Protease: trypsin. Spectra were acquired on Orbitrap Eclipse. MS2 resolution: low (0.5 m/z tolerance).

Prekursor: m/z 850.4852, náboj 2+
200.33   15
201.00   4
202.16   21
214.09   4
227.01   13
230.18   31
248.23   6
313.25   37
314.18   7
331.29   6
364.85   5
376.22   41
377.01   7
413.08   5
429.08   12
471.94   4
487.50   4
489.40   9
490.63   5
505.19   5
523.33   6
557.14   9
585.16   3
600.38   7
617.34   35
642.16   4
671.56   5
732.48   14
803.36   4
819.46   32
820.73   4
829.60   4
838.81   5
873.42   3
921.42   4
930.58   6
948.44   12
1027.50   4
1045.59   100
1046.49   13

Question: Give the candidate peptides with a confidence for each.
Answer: (tmt)-FYLEVSQDLK(tmt) (high) / (tmt)-FYLEVSDQLK(tmt) (very low)

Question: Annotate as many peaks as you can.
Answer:
376.22 y1
819.46 y5
732.48 y4
489.40 y2

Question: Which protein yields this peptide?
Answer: aldehyde oxidase (Aox1, Q8R387), residues 525 to 534.

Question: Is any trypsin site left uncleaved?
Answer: None.

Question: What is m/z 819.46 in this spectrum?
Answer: The ion at m/z 819.46 is y5, corresponding to the last 5 residues (SQDLK), charge 1+.